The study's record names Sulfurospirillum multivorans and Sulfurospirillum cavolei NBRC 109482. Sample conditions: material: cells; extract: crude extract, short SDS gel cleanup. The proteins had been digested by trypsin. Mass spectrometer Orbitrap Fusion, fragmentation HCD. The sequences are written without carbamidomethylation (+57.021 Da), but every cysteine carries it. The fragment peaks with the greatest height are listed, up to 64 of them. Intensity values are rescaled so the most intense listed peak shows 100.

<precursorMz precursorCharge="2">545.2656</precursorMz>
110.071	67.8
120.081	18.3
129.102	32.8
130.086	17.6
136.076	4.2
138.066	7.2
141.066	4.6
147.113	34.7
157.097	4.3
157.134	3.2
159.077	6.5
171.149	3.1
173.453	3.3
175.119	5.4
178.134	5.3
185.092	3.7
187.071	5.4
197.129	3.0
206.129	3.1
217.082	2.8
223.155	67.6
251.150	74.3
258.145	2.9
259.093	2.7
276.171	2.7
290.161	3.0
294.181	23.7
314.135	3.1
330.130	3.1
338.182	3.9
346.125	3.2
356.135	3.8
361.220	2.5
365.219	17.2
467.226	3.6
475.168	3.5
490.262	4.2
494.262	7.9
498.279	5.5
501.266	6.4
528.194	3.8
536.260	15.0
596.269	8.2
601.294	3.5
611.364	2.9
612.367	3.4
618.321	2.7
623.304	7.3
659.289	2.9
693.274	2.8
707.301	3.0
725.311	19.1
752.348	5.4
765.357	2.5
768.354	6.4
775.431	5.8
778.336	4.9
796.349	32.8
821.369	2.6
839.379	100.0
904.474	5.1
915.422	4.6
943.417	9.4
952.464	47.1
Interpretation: HLSEEEAFK, secure
Modifications: none
Chemical formula: C48H72N12O17
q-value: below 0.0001
Source protein: Adenine deaminase (ade, A0AA86AJX4)
Order not fixed by the main ion series: none
Ion assignments:
110.071	67.8 imm. H
120.081	18.3 imm. F
129.102	32.8 y(1)-18
130.086	17.6 y(1)-17
136.076	4.2 none
138.066	7.2 none
141.066	4.6 none
147.113	34.7 y(1)
157.097	4.3 none
157.134	3.2 none
159.077	6.5 none
171.149	3.1 none
173.453	3.3 none
175.119	5.4 none
178.134	5.3 none
185.092	3.7 none
187.071	5.4 none
197.129	3.0 none
206.129	3.1 none
217.082	2.8 SE internal
223.155	67.6 a(2)
251.150	74.3 b(2)
258.145	2.9 none
259.093	2.7 EE internal
276.171	2.7 y(2)-18
290.161	3.0 none
294.181	23.7 y(2)
314.135	3.1 none
330.130	3.1 EEA internal
338.182	3.9 b(3)
346.125	3.2 SEE internal
356.135	3.8 none
361.220	2.5 none
365.219	17.2 y(3)
467.226	3.6 b(4)
475.168	3.5 SEEE internal
490.262	4.2 none
494.262	7.9 y(4)
498.279	5.5 none
501.266	6.4 none
528.194	3.8 none
536.260	15.0 p-18(2+)
596.269	8.2 b(5)
601.294	3.5 none
611.364	2.9 none
612.367	3.4 none
618.321	2.7 none
623.304	7.3 y(5)
659.289	2.9 none
693.274	2.8 none
707.301	3.0 b(6)-18
725.311	19.1 b(6)
752.348	5.4 y(6)
765.357	2.5 none
768.354	6.4 a(7)
775.431	5.8 none
778.336	4.9 b(7)-18
796.349	32.8 b(7)
821.369	2.6 y(7)-18
839.379	100.0 y(7)
904.474	5.1 none
915.422	4.6 a(8)
943.417	9.4 b(8)
952.464	47.1 y(8)